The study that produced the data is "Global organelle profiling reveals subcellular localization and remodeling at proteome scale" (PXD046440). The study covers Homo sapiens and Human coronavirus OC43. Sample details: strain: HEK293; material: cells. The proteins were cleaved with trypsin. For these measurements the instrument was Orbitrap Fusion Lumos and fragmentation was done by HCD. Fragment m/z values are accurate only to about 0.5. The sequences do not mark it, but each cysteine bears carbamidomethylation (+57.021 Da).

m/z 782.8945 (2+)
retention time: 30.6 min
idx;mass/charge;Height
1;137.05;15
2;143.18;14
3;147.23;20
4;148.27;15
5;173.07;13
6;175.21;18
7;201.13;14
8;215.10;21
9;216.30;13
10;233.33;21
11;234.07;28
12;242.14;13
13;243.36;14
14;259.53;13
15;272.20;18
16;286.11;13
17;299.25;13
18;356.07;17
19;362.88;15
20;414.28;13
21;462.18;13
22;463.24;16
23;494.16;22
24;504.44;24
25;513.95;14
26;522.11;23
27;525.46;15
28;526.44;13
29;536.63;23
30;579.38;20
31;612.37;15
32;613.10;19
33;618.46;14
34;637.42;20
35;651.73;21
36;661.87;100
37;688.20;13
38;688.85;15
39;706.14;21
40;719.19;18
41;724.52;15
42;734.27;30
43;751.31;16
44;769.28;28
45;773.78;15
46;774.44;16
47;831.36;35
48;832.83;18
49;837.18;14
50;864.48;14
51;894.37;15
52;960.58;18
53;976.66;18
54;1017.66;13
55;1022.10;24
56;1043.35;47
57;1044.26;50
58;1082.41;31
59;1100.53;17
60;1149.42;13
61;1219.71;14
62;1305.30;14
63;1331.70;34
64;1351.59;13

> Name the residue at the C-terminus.
K, lysine.

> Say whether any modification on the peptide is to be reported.
No modification to report.

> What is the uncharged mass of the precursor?
1563.774 Da, the result of (m/z minus 1.00728) times 2.

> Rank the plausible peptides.
LGTIHPDPEIEESK, 0.99

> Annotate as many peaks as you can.
143.18 a2 | 234.07 y2 | 272.20 b3 | 494.16 a5 | 522.11 b5 or y9(2+) | 734.27 y6 or b7 | 773.78 p-18(2+) | 831.36 y7 | 1043.35 y9 | 1331.70 b12